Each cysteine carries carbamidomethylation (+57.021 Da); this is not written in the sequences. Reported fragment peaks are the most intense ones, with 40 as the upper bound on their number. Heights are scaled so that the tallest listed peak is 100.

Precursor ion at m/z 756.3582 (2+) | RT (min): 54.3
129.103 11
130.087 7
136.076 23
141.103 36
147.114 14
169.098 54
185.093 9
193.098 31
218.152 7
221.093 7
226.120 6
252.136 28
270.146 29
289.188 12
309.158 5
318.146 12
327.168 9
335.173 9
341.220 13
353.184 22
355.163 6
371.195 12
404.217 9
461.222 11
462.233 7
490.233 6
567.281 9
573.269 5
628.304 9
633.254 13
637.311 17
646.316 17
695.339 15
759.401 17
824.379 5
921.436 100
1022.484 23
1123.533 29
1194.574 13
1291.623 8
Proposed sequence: GYPATTPEGAYDAAK
ID confidence: 0.99
Mods: none
Theoretical neutral mass: 1510.6940 Da
Precursor error: +5.2 ppm
Intensity explained: 84%
Cleavages seen: 12 of 14
Protein: Succinate--CoA ligase [ADP-forming] subunit beta, mitochondrial (LSC2, A0A1D8PTB5)
Location: 41-55
Precursor neutral mass: 1510.702 Da
Stretches of unproven order: G1-Y2, G9-A10
Labelled peaks: y9 at 921.436; int PA at 169.098; int PA-CO at 141.103; a2 at 193.098; y11 at 1123.533; int PAT at 270.146; int PAT-H2O at 252.136; immonium Y at 136.076; y10 at 1022.484; y13++ at 646.316; y13-H2O++ at 637.311; y7 at 695.339; y1 at 147.114; int PEGAYD at 633.254; y12 at 1194.574; int PATT at 371.195; b3 at 318.146; y3 at 289.188; y9++ at 461.222; y1-H2O at 129.103; y4 at 404.217; y5 at 567.281; y13 at 1291.623; b2 at 221.093; y1-NH3 at 130.087; y2 at 218.152; int PEGA at 355.163; b5 at 490.233; y8 at 824.379; b6-H2O at 573.269

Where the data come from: Taxonomy: Candida albicans. Experimental condition: material: isolated mitochondria; extract: FASP trypsin digest. The protein sample was treated with trypsin for digestion. MS2 spectra: HCD, acquired on LTQ Orbitrap Elite.